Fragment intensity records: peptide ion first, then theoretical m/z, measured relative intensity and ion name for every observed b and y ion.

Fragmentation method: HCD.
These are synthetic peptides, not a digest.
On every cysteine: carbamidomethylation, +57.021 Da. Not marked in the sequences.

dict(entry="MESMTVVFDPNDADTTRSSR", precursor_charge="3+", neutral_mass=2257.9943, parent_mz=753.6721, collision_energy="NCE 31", mz_values=[175.12, 261.09, 348.12, 349.18, 447.23, 479.16, 580.21, 610.29, 667.80, 707.38, 741.33, 790.87, 822.41, 840.40, 890.93, 893.44, 956.45, 999.96, 1219.57], intensity_values=[33, 148, 144, 12, 98, 8, 22, 999, 69, 51, 218, 367, 13, 218, 218, 44, 45, 154, 21], label=["y_1", "b_2", "b_3", "y_3", "y_8++", "b_4", "b_5", "y_11++", "y_12++", "y_6", "y_13++", "y_14++", "y_7", "y_15++", "y_16++", "y_8", "y_17++", "y_18++", "y_11"])

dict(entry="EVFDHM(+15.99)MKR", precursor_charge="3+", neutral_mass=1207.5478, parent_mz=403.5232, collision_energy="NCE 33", mz_values=[175.12, 303.21, 359.68, 376.19, 417.19, 490.73, 581.29], intensity_values=[999, 87, 329, 136, 205, 175, 167], label=["y_1", "y_2", "y_5++", "b_3", "y_6++", "y_7++", "y_4"])

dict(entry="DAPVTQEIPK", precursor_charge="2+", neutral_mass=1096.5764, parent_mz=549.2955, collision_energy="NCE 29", mz_values=[147.11, 187.07, 244.17, 284.12, 357.25, 383.19, 456.26, 486.29, 491.78, 614.35, 715.40, 741.34, 814.47, 854.43, 911.52], intensity_values=[23, 58, 226, 41, 27, 4, 999, 16, 9, 40, 380, 10, 130, 10, 154], label=["y_1", "b_2", "y_2", "b_3", "y_3", "b_4", "y_8++", "y_4", "y_9++", "y_5", "y_6", "b_7", "y_7", "b_8", "y_8"])

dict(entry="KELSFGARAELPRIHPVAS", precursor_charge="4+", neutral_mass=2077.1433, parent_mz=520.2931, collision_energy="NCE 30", mz_values=[106.05, 177.09, 258.14, 276.16, 371.23, 373.21, 485.94, 495.30, 523.64, 545.29, 569.32, 569.98, 601.67, 601.83, 607.68, 634.70, 650.69, 658.37, 853.48, 854.47], intensity_values=[85, 125, 15, 5, 8, 85, 10, 10, 8, 23, 999, 327, 93, 6, 27, 231, 58, 95, 48, 22], label=["y_1", "y_2", "b_2", "y_3", "b_3", "y_4", "b_13+++", "y_9++", "b_14+++", "b_10++", "b_15+++", "y_16+++", "b_16+++", "b_11++", "y_17+++", "b_17+++", "y_18+++", "b_18+++", "b_15++", "y_16++"])

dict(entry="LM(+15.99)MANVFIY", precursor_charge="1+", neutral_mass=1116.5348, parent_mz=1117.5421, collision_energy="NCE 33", mz_values=[261.13, 392.17, 463.20, 577.25, 676.32, 823.38], intensity_values=[999, 597, 395, 645, 829, 213], label=["b_2", "b_3", "b_4", "b_5", "b_6", "b_7"])

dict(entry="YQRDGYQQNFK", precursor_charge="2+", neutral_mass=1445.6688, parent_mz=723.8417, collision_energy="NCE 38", mz_values=[147.11, 292.13, 294.18, 408.22, 448.23, 456.20, 536.28, 563.26, 620.28, 783.34, 911.40, 1039.46, 1153.50], intensity_values=[790, 185, 694, 213, 184, 215, 79, 360, 358, 626, 999, 405, 516], label=["y_1", "b_2", "y_2", "y_3", "b_3", "b_7++", "y_4", "b_4", "b_5", "b_6", "b_7", "b_8", "b_9"])

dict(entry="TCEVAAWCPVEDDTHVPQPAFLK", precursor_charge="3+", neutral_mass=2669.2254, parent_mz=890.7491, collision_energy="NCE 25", mz_values=[147.11, 260.20, 262.09, 391.13, 407.27, 490.20, 561.23, 569.32, 575.36, 626.84, 632.27, 684.35, 748.87, 798.41, 800.47, 818.35, 846.93, 899.53, 926.95, 935.89, 978.38, 1019.99, 1036.59, 1055.51, 1091.03, 1137.64, 1140.56, 1205.08, 1252.67, 1367.70, 1496.74, 1692.86], intensity_values=[39, 58, 735, 999, 44, 474, 255, 30, 202, 20, 263, 22, 47, 34, 588, 134, 794, 78, 822, 16, 42, 819, 35, 784, 904, 43, 227, 299, 34, 44, 22, 100], label=["y_1", "y_2", "b_2", "b_3", "y_3", "b_4", "b_5", "y_10++", "y_5", "y_11++", "b_6", "y_12++", "y_13++", "y_14++", "y_7", "b_7", "y_15++", "y_8", "y_16++", "b_16++", "b_8", "y_17++", "y_9", "y_18++", "y_19++", "y_10", "y_20++", "y_21++", "y_11", "y_12", "y_13", "y_15"])

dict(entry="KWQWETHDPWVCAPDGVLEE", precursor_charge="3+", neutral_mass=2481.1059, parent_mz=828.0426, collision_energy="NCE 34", mz_values=[148.06, 277.10, 315.18, 390.19, 443.24, 556.25, 604.78, 697.82, 747.35, 758.36, 758.36, 827.37, 862.88, 862.89, 968.93, 996.47, 997.44, 1046.97, 1111.50, 1493.70], intensity_values=[999, 436, 60, 289, 112, 259, 205, 425, 467, 287, 287, 345, 585, 585, 104, 146, 547, 237, 426, 86], label=["y_1", "y_2", "b_2", "y_3", "b_3", "b_8++", "b_9++", "b_10++", "b_11++", "y_7", "b_5", "b_12++", "y_15++", "b_13++", "b_15++", "b_7", "b_16++", "b_17++", "b_8", "b_11"])

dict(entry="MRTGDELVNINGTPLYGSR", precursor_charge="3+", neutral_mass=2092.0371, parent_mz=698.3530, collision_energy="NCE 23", mz_values=[175.12, 319.17, 346.69, 397.21, 402.19, 451.72, 482.24, 508.75, 539.29, 565.29, 596.31, 622.31, 650.82, 692.37, 701.34, 793.42, 803.37, 850.44, 902.44, 903.46, 964.48, 1016.48, 1077.57, 1129.57, 1191.61, 1401.68], intensity_values=[14, 50, 217, 16, 47, 88, 44, 226, 27, 196, 20, 59, 49, 999, 129, 78, 164, 235, 210, 101, 344, 233, 27, 53, 78, 24], label=["y_1", "y_3", "y_6++", "y_7++", "b_7++", "b_8++", "y_4", "b_9++", "y_10++", "b_10++", "y_11++", "b_11++", "b_12++", "y_6", "b_13++", "y_7", "b_7", "y_8", "b_8", "y_17++", "y_9", "b_9", "y_10", "b_10", "y_11", "b_13"])

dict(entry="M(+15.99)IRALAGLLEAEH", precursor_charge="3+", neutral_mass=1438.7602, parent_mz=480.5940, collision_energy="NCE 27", mz_values=[156.08, 285.12, 299.65, 301.18, 336.70, 356.16, 365.21, 421.75, 478.29, 485.20, 488.26, 598.28, 601.35, 672.39, 711.37, 729.41, 768.39, 839.43, 842.49, 955.58], intensity_values=[401, 123, 263, 81, 120, 263, 157, 66, 25, 692, 58, 731, 189, 181, 70, 999, 162, 54, 595, 31], label=["y_1", "y_2", "y_5++", "b_5++", "b_6++", "y_3", "b_7++", "b_8++", "b_9++", "y_4", "b_4", "y_5", "b_5", "b_6", "y_6", "b_7", "y_7", "y_8", "b_8", "b_9"])